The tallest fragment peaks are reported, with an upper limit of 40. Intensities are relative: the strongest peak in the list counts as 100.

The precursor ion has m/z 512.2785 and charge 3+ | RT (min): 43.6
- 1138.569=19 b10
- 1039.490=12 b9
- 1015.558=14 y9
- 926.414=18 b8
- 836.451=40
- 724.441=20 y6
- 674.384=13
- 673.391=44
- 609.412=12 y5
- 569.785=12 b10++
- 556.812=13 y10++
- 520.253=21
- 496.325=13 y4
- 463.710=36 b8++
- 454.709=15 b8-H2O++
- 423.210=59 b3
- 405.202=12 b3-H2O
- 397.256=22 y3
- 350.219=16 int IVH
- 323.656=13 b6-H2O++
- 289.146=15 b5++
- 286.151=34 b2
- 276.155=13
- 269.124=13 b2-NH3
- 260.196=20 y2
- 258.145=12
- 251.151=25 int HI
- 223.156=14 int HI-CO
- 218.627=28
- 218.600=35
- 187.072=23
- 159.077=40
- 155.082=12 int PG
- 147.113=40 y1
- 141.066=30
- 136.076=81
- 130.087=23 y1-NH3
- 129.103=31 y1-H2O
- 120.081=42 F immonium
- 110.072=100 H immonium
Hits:
1) ERHPGSFDIVHIK (very strong, 99%)
Mass error: +5.5 ppm
Share of listed intensity explained: 64%
Backbone bonds with an ion: 10 of 12
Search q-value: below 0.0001
Organism: Drosophila melanogaster
Order not fixed by the main ion series: E1-R2, S6-F7

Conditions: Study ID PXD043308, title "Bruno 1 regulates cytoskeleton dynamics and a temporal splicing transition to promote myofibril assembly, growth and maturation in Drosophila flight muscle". The biological source of the sample is Drosophila melanogaster. Experimental condition: material: flight muscle. Enzyme: trypsin. The mass spectrometer used was Q Exactive HF, with HCD as the fragmentation method.